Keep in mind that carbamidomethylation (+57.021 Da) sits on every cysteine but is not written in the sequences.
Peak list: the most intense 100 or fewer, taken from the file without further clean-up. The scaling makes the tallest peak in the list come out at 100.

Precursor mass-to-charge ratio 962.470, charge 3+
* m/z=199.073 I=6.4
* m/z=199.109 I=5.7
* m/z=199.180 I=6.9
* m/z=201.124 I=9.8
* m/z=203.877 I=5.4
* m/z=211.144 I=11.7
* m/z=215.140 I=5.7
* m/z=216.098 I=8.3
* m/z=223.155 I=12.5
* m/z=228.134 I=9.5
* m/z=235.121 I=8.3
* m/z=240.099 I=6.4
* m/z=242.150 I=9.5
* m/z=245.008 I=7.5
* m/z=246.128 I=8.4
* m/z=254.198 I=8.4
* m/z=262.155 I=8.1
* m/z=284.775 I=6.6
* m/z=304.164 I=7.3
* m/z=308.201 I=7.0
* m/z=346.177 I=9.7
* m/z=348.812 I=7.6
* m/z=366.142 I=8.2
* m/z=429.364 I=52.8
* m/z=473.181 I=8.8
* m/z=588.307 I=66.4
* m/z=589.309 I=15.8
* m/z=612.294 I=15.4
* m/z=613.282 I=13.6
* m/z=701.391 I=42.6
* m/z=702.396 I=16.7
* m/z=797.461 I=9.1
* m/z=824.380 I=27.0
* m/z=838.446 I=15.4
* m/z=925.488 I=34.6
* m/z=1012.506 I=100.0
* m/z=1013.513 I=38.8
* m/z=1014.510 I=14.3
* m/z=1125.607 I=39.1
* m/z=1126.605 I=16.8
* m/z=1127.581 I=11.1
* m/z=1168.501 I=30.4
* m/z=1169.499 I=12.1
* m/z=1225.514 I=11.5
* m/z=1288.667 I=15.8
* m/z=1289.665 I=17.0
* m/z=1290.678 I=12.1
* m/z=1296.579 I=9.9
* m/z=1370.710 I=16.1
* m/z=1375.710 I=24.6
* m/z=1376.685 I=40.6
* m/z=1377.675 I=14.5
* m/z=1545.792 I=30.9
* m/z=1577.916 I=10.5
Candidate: [Acetyl]-NWRDPDQTDGLGLSYLSSHIANVER, probability 90%
PTMs: acetylation on the N-terminus
Formula: C124H189N37O43
Calculated monoisotopic mass: 2884.3740 Da
Bonds covered: 10 of 24
Source protein: Gelsolin (GSN, P06396)
Organism: Homo sapiens
Measured neutral mass: 2884.388 Da
Residues whose order the peaks leave open: N1-L11, G12-L13, A21-V23, E24-R25
Fragment matches: y2 +ER at 304.164 | y5 +ANV at 588.307 | y6 +I at 701.391 | y7 +H at 838.446 | y8 +S at 925.488 | y9 +S at 1012.506 | y10 +L at 1125.607 | y11 +Y at 1288.667 | y12 +S at 1375.710 | y14 +GL at 1545.792 | y21-H2O++ at 1127.581 | internal LS at 201.124 | internal GLG at 228.134 | y5 13C at 589.309 | y6 13C at 702.396 | y9 13C at 1013.513 | y9 13C2 at 1014.510 | y10 13C at 1126.605 | y11 13C at 1289.665 | y11 13C2 at 1290.678

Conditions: The sample comes from Homo sapiens. Sample conditions: material: eutopic endometrial stromal cells; method: SILAC spike-in standard, Q Exactive LC-MS/MS. Peptides were generated by digestion with trypsin. Ion dissociation was performed by HCD.